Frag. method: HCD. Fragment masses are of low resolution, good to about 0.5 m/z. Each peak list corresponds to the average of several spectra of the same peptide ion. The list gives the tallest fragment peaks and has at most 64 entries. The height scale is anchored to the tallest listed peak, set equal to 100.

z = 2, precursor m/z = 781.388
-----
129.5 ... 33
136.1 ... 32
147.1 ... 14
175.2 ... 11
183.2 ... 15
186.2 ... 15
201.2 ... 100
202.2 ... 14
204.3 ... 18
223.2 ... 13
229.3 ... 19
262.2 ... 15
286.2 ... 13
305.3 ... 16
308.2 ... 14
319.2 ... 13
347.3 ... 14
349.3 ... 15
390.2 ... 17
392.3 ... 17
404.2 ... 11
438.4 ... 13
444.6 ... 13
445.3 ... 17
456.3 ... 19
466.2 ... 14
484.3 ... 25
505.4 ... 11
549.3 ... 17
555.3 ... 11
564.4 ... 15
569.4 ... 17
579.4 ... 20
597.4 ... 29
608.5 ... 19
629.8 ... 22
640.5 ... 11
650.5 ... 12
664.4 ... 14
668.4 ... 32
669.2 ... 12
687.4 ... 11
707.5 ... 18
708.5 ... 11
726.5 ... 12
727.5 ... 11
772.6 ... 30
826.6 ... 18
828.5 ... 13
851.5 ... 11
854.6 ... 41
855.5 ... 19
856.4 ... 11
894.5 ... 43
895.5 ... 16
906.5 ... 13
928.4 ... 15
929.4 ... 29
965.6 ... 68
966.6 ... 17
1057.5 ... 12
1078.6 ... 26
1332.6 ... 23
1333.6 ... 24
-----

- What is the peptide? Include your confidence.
  GTMGHIAPEYLSTGK
Chance of being right: 99%
Competing matches: n/a

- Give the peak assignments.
  136.1  imm. Y
147.1  y1
186.2  y2-H2O
204.3  y2
262.2  a3
305.3  y3
319.2  a4
347.3  b4
392.3  y4
456.3  a5
466.2  b5-H2O
484.3  b5
505.4  y5
569.4  a6
579.4  b6-H2O
597.4  b6
608.5  y11 2+
668.4  b7 or y6
772.6  p-H2O 2+
894.5  y8
895.5  y8 13C
965.6  y9
966.6  y9 13C
1057.5  b10
1078.6  y10

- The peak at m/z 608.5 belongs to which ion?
  m/z: 608.5 | Ion: y11 2+ | Description: the last 11 residues (HIAPEYLSTGK), charge 2+

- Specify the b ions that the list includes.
  b4, b5, b6 and b10.